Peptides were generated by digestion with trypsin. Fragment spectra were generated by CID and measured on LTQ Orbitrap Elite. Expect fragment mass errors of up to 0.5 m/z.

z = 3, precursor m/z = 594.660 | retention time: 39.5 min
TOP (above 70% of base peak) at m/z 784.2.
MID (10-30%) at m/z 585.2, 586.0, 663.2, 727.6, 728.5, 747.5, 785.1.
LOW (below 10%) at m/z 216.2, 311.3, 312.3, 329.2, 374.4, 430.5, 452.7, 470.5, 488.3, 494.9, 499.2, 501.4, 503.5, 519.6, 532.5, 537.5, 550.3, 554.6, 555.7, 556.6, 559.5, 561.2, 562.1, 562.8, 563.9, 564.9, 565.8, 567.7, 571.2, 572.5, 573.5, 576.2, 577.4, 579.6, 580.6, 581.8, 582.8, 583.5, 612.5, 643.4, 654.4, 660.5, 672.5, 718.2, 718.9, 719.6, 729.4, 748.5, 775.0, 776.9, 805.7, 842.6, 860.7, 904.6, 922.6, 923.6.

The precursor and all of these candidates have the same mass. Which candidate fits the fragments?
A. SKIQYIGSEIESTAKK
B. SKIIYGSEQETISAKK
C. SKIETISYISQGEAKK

Option C.

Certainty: 99%
Labelled peaks: 784.2 (y14++), 727.6 (y13++), 747.5 (y7), 663.2 (y12++), 532.5 (y5), 860.7 (y8), 216.2 (b2), 748.5 (y7 M+1), 559.5 (b5), 612.5 (y11++), 922.6 (b8), 660.5 (y6), 672.5 (b6), 643.4 (y6-NH3), 923.6 (b8 M+1), 904.6 (b8-H2O)